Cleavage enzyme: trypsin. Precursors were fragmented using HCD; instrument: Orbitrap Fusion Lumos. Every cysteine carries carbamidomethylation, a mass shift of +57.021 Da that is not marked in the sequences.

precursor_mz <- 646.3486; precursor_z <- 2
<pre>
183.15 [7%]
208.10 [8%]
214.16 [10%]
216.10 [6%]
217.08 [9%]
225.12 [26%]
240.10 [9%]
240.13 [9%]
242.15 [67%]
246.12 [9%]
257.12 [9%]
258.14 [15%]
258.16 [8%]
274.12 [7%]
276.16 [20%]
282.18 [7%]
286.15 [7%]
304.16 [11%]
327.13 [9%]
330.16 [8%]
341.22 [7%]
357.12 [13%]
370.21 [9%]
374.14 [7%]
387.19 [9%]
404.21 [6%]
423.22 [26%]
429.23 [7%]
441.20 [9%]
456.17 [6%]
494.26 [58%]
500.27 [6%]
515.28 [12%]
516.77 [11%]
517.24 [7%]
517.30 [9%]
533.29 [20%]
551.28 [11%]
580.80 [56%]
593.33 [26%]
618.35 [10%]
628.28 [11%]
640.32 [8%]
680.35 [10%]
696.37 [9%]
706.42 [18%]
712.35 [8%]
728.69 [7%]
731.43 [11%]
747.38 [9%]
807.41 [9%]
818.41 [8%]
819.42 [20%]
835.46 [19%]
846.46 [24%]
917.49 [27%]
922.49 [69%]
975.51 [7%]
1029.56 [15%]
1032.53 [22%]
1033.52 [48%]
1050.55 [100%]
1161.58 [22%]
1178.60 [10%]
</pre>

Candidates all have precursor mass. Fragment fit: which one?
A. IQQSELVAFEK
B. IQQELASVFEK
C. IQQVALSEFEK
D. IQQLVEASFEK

The answer is A, IQQSELVAFEK.

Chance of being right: 99%
Annotation: 214.16 is a2, 216.10 is QS internal, 217.08 is SE internal, 225.12 is b2-NH3, 242.15 is b2, 257.12 is QQ internal, 258.14 is y2-H2O, 276.16 is y2, 330.16 is SEL internal, 370.21 is b3, 423.22 is y3, 429.23 is SELV internal, 494.26 is y4, 516.77 is y9-H2O²⁺, 580.80 is y10-H2O²⁺, 593.33 is y5, 706.42 is y6, 835.46 is y7, 922.49 is y8, 1032.53 is y9-H2O, 1033.52 is y9-NH3, 1050.55 is y9, 1161.58 is y10-NH3, 1178.60 is y10